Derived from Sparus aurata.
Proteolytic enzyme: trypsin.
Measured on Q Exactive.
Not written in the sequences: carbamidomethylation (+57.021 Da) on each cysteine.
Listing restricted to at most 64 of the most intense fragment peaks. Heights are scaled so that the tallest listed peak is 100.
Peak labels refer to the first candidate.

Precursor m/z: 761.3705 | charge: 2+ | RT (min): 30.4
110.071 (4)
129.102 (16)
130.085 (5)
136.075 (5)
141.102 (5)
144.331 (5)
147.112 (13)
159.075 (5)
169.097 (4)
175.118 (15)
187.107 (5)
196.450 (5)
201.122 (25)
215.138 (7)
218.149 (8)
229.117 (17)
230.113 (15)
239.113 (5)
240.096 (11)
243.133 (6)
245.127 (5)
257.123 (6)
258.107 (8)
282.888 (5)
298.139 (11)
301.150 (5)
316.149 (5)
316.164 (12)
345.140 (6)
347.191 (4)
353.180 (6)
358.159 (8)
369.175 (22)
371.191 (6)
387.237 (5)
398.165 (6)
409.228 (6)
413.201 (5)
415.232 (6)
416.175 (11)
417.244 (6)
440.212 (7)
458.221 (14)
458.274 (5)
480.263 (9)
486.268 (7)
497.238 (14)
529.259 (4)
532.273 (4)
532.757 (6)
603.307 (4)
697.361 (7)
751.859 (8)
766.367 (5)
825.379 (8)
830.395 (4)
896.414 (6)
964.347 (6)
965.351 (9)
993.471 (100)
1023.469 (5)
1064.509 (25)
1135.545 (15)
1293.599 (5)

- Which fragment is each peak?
  110.071 [immonium H] | 141.102 [internal-AP-CO] | 159.075 [internal-SA] | 169.097 [internal-AP] | 175.118 [y1] | 201.122 [a2] | 229.117 [b2] | 230.113 [internal-SAA] | 298.139 [b3-H2O] | 301.150 [internal-SAAA] | 316.149 [b3] | 369.175 [b4-H2O] | 409.228 [y3] | 440.212 [b5-H2O] | 458.221 [b5] | 480.263 [y4] | 497.238 [y9 2+] | 529.259 [b6] | 532.757 [y10 2+] | 766.367 [b9-H2O] | 825.379 [y7] | 896.414 [y8] | 993.471 [y9] | 1064.509 [y10] | 1135.545 [y11] | 1293.599 [y13]

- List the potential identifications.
  * DISAAAPASEEAPHR | near certain, 99%

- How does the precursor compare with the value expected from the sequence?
  Referenced to the computed m/z of 761.3682, the error is +3.0 ppm.